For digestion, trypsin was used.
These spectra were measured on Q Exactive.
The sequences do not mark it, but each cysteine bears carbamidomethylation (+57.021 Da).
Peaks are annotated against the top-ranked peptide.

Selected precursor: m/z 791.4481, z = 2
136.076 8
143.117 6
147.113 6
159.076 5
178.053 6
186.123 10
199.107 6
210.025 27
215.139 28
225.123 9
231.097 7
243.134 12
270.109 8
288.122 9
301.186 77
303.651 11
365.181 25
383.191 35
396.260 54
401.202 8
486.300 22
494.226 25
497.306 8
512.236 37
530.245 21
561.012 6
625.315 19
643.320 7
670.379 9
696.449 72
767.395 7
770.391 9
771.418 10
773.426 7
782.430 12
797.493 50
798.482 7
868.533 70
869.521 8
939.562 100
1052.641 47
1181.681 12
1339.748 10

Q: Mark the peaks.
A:
147.113,y1
159.076,internal GT
186.123,y2-H2O
199.107,internal TP
215.139,a2
225.123,b2-H2O
231.097,internal TE
243.134,b2
301.186,y3
383.191,b4-H2O
396.260,internal PLGK
401.202,b4
486.300,y5
512.236,b5-H2O
530.245,b5
625.315,b6-H2O
643.320,b6
670.379,y14++
696.449,y7
767.395,b8-H2O
782.430,prec-H2O++
797.493,y8
868.533,y9
939.562,y10
1052.641,y11
1181.681,y12
1339.748,y14

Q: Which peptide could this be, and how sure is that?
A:
- ELGTELAATPLGKPGK (confident, 99%)

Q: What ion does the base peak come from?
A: The m/z 939.562 peak is y10, meaning the last 10 residues (AATPLGKPGK), charge 1+.

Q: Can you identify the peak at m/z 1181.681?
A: The peak at m/z 1181.681 is assigned to y12, which represents the last 12 residues (ELAATPLGKPGK), charge 1+.